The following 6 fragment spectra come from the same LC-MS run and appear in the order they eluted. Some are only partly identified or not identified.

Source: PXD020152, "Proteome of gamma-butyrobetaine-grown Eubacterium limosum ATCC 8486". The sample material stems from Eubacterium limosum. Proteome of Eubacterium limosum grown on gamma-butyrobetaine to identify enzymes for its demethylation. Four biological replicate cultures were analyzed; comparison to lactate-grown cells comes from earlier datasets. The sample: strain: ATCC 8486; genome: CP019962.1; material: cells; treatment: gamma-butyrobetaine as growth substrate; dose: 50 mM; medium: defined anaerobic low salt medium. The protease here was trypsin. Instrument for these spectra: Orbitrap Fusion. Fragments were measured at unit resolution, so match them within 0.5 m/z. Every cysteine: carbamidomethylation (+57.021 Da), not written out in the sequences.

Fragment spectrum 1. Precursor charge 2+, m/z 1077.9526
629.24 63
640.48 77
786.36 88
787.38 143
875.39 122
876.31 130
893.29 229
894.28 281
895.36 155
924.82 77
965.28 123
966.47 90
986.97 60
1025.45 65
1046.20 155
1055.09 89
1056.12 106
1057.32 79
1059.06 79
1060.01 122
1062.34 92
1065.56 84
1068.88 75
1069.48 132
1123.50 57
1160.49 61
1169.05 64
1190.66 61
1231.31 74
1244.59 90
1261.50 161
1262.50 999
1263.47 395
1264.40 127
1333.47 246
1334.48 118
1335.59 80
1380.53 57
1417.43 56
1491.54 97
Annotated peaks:
y8	894.28
y9 +A	965.28
y12 +PAE	1262.50
y13 +A	1333.47
y15 +SA	1491.54
b9	893.29
b13	1261.50
b9-H2O	875.39
b9-NH3 or y8-H2O	876.31
precursor-H2O^2+	1068.88
y8 isotope	895.36
y9 isotope	966.47
y12 isotope	1263.47
y13 isotope	1334.48
Proposed peptide: QVMASM(+15.99)SAAPAEAPSCACGDK
Certainty: weak
Competing matches: QVM(+15.99)ASMSAAPAEAPSCACGDK (very weak)
The peaks do not settle the modification site.
Species: Eubacterium limosum

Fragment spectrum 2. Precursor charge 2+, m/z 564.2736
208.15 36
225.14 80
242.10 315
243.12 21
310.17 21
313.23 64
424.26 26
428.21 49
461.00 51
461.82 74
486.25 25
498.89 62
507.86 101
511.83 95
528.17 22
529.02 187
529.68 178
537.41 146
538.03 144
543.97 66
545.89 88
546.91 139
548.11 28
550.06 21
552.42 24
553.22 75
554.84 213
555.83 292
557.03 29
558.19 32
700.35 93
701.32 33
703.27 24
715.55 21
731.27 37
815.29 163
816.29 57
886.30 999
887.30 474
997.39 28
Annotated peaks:
y2 +YK	310.17
y3 +N	424.26
y4 +E	553.22
y5 +F	700.35
y6 +D	815.29
y7 +A	886.30
y8^2+ +Q	507.86
b2 +LQ	242.10
b3 +A	313.23
b4 +D	428.21
y8-NH3	997.39
b2-NH3	225.14
b5-NH3	558.19
y5 isotope	701.32
y6 isotope	816.29
y7 isotope	887.30
Proposed peptide: LQADFENYK
Certainty: very strong
Competing matches: none found
Species: Eubacterium limosum

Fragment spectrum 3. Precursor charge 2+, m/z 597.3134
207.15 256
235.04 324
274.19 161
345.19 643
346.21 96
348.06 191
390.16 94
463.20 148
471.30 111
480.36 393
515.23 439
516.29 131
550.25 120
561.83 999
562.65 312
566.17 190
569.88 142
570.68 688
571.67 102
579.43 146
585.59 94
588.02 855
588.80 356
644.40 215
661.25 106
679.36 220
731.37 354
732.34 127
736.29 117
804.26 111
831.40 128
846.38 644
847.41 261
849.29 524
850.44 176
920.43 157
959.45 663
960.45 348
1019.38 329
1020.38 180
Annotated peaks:
y2 +VR	274.19
y3 +A	345.19
y5 +GI	515.23
y6 +E	644.40
y7 +S	731.37
y8 +D	846.38
y9 +L	959.45
y9^2+	480.36
y10^2+ +Y	561.83
b2 +AY	235.04
b3 +L	348.06
b4 +D	463.20
b5 +S	550.25
b6 +E	679.36
b7 +G	736.29
b8 +I	849.29
b9 +A	920.43
b10 +V	1019.38
y9-H2O^2+	471.30
b6-H2O	661.25
b8-H2O	831.40
a2	207.15
precursor-H2O^2+	588.02
y5 isotope	516.29
y7 isotope	732.34
y8 isotope	847.41
b8 isotope	850.44
y9 isotope	960.45
b10 isotope	1020.38
Proposed peptide: AYLDSEGIAVR
Certainty: very strong
Competing matches: none found
Species: Eubacterium limosum

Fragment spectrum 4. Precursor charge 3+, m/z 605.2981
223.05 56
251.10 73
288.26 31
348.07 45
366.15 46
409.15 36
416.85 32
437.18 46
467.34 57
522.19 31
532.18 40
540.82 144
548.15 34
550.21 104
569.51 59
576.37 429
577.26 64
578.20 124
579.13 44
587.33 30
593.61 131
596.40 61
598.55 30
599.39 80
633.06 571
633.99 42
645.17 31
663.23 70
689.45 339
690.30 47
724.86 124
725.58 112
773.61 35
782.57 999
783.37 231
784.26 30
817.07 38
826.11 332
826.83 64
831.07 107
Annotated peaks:
y2 +LR	288.26
y7^2+	467.34
y8^2+ +F	540.82
y9^2+ +A	576.37
y10^2+ +I	633.06
y11^2+ +L	689.45
y12^2+ +A	724.86
y13^2+ +D	782.57
y14^2+ +S	826.11
b2 +YS	251.10
b3 +D	366.15
b4 +A	437.18
b5 +L	550.21
b6 +I	663.23
b3-H2O	348.07
a2	223.05
a4	409.15
precursor-H2O^3+	599.39
Proposed peptide: YSDALIAFTDYHELR
Certainty: very strong
Competing matches: none found
Species: Eubacterium limosum

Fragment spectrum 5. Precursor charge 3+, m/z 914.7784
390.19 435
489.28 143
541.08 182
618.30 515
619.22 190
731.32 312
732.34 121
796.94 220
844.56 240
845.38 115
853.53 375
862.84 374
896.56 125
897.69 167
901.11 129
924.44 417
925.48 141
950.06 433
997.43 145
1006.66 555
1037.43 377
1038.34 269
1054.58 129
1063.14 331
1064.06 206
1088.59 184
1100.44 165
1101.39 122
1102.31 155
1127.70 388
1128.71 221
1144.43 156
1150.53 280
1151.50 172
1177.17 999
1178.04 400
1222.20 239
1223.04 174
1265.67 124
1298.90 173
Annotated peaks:
y3 +NEK	390.19
y4 +V	489.28
y5 +E	618.30
y6 +I	731.32
y7 +I	844.56
y14^2+	796.94
y15^2+ +L	853.53
y22^2+	1222.20
b9	924.44
b10 +I	1037.43
b11 +L	1150.53
b12 +D	1265.67
b18^2+	950.06
b19^2+ +I	1006.66
b20^2+ +I	1063.14
b21^2+ +E	1127.70
b22^2+ +V	1177.17
b24^2+ +NE	1298.90
y16-H2O^2+	901.11
b19-H2O^2+	997.43
y5 isotope	619.22
y6 isotope	732.34
y7 isotope	845.38
b9 isotope	925.48
b10 isotope	1038.34
b11 isotope	1151.50
Proposed peptide: GIEPQQDGVILDGSDMNEIIEVNEK
Certainty: strong
Competing matches: none found

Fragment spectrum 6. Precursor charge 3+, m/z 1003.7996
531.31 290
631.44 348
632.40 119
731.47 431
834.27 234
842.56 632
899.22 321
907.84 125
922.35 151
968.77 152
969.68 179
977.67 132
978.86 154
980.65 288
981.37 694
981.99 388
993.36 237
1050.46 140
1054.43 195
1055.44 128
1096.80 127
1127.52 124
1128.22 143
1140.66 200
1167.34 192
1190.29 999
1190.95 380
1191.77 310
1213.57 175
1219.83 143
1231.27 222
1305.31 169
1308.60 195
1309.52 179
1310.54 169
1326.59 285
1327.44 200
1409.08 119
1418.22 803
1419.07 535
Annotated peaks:
y4	531.31
y6 +SL	731.47
y8 +CY	1054.43
y9 +I	1167.34
y15^2+	842.56
y16^2+ +I	899.22
y17^2+ +Y	980.65
y23^2+	1305.31
b10	1050.46
b11 +Y	1213.57
b12 +I	1326.59
b18^2+	922.35
b19^2+ +I	978.86
b26^2+	1418.22
b12-H2O	1308.60
b19-H2O^2+	969.68
b26-H2O^2+	1409.08
b23-H2O^2+ or y22^2+	1231.27
y8 isotope	1055.44
b12-H2O isotope	1309.52
b12 isotope	1327.44
Proposed peptide: LTSVFDDNASYIGTGDGEICYSLEQVR
Certainty: strong
Competing matches: none found